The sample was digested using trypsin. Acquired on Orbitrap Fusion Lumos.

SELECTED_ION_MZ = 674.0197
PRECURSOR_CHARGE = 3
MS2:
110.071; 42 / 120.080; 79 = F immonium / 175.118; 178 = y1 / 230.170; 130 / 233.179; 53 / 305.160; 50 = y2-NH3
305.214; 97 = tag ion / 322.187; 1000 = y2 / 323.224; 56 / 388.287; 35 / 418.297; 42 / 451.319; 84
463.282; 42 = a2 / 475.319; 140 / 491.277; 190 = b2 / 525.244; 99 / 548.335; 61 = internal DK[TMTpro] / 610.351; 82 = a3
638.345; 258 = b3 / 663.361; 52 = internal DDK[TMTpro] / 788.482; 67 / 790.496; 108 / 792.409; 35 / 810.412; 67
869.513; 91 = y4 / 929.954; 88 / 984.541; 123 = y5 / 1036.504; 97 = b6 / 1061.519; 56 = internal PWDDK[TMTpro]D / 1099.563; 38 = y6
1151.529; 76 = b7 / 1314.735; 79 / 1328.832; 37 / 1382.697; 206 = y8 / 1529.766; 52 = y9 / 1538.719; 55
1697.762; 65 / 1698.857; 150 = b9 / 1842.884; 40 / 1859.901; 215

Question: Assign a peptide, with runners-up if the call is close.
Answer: [TMTpro]-GEFPWDDK[TMTpro]DFR 0.99

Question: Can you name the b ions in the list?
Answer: b2, b3, b6, b7 and b9.

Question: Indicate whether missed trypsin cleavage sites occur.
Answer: n = 1; after K8.